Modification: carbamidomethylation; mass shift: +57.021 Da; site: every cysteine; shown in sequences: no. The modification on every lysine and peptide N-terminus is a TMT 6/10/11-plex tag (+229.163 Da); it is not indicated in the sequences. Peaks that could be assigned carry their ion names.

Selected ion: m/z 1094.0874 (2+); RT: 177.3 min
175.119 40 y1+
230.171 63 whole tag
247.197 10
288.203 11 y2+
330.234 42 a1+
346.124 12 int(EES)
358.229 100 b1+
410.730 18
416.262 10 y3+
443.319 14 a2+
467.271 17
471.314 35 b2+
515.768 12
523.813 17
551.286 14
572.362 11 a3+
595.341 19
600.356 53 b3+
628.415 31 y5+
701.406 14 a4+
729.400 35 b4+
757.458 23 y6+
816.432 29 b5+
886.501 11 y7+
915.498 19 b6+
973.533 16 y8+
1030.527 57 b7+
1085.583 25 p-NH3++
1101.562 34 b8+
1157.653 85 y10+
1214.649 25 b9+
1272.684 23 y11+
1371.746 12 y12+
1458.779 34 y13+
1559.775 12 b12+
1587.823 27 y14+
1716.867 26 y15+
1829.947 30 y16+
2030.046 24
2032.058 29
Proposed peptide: QLEESVDALSEELVQLR
Confidence: 99%
Modifications: only the fixed ones
Formula: C91[13C]4H160N23[15N]O34
Intensity explained: 86%
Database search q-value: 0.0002
From protein: Kinesin-1 heavy chain (KIF5B, P33176)
Species: Homo sapiens
Measured neutral mass: 2186.160 Da
Residues whose order the peaks leave open: L13-V14

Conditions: The biological material was derived from Homo sapiens. Recorded for this sample: material: lung tissue; clinical group: never-smoker lung adenocarcinoma without EGFR or ALK alteration; extract: tryptic peptides, high-pH reversed-phase fraction, global proteome; fraction: 19. Cleavage enzyme: trypsin. The peptide ions were fragmented by HCD; the mass spectrometer was Q Exactive.